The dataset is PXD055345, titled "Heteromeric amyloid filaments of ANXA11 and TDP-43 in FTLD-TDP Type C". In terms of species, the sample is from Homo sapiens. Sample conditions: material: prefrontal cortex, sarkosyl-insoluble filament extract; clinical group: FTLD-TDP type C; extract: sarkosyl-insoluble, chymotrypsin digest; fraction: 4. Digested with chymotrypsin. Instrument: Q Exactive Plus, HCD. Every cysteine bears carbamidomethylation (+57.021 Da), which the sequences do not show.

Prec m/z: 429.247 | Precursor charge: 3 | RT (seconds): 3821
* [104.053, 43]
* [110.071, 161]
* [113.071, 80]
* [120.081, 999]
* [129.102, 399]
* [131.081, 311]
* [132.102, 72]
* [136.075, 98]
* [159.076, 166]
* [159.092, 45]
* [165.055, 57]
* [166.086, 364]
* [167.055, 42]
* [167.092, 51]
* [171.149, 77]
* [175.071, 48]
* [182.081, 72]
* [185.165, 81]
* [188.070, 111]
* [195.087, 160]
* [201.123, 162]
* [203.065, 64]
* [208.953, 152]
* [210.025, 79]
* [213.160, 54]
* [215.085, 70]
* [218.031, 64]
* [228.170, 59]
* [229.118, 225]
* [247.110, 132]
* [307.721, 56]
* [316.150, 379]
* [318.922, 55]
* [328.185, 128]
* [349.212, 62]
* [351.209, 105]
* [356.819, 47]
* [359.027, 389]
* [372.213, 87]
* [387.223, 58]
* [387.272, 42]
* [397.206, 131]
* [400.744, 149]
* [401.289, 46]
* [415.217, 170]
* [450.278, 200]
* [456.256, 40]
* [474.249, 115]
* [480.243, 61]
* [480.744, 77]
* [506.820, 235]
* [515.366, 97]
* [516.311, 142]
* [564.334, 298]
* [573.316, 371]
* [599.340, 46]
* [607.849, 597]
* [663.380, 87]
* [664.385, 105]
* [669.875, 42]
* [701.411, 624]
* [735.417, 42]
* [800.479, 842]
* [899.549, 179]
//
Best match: ASDLVVKVRAPM
Confidence: confident
Molecular formula: C56H100N16O16S | Calculated monoisotopic mass: 1284.7224 Da | Bonds covered: 9 of 11 | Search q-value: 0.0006 | Source protein: NAD(P) transhydrogenase, mitochondrial (NNT, Q13423) | Residues: 121-132 | Species: Homo sapiens | Termini: one end was not made by the enzyme | Order not shown by the fragments: R9-A10, P11-M12
Peak assignments: 800.479 [y7], 701.411 [y6], 607.849 [y11 2+], 316.150 [int SDL], 573.316 [y5], 131.081 [a2], 564.334 [y10 2+], 506.820 [y9 2+], 229.118 [y4-NH3 2+], 450.278 [y8 2+], 899.549 [y8], 415.217 [int SDLV], 159.076 [b2], 400.744 [y7 2+], 247.110 [y2], 328.185 [int DLV], 474.249 [y4], 351.209 [y6 2+], 185.165 [int LV-CO], 203.065 [int SD], 228.170 [int VK], 213.160 [int LV], 175.071 [int SD-CO], 599.340 [y11-NH3 2+], 104.053 [imm M]